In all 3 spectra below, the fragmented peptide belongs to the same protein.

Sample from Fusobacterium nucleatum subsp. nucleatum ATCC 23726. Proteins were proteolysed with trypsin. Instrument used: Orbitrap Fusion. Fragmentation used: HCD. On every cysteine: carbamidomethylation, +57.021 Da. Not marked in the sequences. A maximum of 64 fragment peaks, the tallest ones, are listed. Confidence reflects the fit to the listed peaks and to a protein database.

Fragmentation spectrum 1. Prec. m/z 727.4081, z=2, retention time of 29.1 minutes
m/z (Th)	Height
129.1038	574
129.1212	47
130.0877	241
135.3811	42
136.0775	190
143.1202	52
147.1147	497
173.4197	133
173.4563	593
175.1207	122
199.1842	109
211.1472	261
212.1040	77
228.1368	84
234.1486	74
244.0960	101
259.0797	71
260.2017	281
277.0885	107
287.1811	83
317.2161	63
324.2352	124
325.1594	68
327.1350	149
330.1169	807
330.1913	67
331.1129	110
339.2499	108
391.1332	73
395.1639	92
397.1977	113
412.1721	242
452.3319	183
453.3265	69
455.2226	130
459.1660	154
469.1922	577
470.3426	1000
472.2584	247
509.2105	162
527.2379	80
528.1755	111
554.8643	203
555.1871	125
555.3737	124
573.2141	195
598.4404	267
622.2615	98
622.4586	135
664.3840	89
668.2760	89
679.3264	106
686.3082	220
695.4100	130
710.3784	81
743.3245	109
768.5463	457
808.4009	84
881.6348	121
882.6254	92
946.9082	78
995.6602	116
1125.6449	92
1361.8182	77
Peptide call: [-17.0265]-QAM[+15.9949]ENLGIKPLIK
How sure: 99%
Matched peaks:
m/z 147.1147: y1
m/z 260.2017: y2
m/z 470.3426: y4
m/z 598.4404: y5
m/z 768.5463: y7
m/z 881.6348: y8
m/z 330.1169: b3
m/z 459.1660: b4
m/z 573.2141: b5
m/z 743.3245: b7
m/z 129.1038: y1-18
m/z 130.0877: y1-17
m/z 452.3319: y4-18
m/z 395.1639: b4-64
m/z 509.2105: b5-64
m/z 668.2760: b6-18
m/z 324.2352: int. PLI
m/z 391.1332: int. M[+15.9949]EN

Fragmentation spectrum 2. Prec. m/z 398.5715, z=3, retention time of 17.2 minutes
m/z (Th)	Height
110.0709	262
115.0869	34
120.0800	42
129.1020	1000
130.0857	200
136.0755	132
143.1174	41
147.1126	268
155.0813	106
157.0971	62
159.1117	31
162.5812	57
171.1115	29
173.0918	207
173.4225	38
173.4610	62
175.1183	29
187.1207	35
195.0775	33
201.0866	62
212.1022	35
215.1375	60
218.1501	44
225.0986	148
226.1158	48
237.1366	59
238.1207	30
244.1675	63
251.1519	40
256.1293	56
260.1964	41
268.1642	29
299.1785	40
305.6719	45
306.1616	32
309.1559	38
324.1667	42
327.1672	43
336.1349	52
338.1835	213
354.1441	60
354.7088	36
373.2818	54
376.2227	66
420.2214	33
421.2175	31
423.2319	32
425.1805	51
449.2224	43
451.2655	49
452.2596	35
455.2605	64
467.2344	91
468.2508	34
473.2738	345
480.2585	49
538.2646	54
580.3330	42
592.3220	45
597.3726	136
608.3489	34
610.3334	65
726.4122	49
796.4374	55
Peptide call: IKGVSVHPGTAK
How sure: 99%
Matched peaks:
m/z 147.1126: y1
m/z 218.1501: y2
m/z 376.2227: y4
m/z 473.2738: y5
m/z 237.1366: y5(2+)
m/z 610.3334: y6
m/z 305.6719: y6(2+)
m/z 796.4374: y8
m/z 129.1020: y1-18
m/z 130.0857: y1-17
m/z 455.2605: y5-18
m/z 592.3220: y6-18
m/z 468.2508: y10-17(2+)
m/z 238.1207: int. PGT-18
m/z 256.1293: int. PGT
m/z 324.1667: int. SVH
m/z 327.1672: int. PGTA
m/z 110.0709: imm H

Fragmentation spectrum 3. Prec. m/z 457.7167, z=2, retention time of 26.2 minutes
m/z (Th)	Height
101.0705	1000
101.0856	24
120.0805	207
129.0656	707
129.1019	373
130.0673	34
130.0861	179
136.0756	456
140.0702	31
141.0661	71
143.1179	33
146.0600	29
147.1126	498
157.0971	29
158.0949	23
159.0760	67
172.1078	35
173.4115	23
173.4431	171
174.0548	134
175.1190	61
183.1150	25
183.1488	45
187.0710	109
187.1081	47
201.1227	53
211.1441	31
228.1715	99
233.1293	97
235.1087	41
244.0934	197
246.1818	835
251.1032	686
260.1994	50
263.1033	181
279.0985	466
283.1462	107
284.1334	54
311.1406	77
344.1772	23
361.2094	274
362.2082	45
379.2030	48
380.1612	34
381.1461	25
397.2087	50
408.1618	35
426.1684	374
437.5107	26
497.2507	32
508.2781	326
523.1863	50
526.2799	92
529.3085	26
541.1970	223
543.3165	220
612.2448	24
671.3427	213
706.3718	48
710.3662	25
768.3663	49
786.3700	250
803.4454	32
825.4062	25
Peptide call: GADYFDVK
How sure: 99%
Matched peaks:
m/z 147.1126: y1
m/z 246.1818: y2
m/z 361.2094: y3
m/z 508.2781: y4
m/z 671.3427: y5
m/z 786.3700: y6
m/z 129.0656: b2
m/z 244.0934: b3
m/z 129.1019: y1-18
m/z 130.0861: y1-17
m/z 228.1715: y2-18
m/z 101.0705: a2
m/z 159.0760: int. AD-28
m/z 187.0710: int. AD
m/z 235.1087: int. FD-28
m/z 251.1032: int. DY-28
m/z 263.1033: int. FD
m/z 279.0985: int. DY
m/z 283.1462: int. YF-28
m/z 311.1406: int. YF
m/z 426.1684: int. DYF
m/z 541.1970: int. DYFD
m/z 120.0805: imm F
m/z 136.0756: imm Y
m/z 130.0673: b2 isotope

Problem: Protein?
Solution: Peptidase T (pepT, P58794).

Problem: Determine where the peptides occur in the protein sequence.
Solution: GADYFDVK (184-191), IKGVSVHPGTAK (223-234), QAMENLGIKPLIK (343-355).

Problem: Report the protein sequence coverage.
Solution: They cover 8% of the protein, 33 of its 412 residues.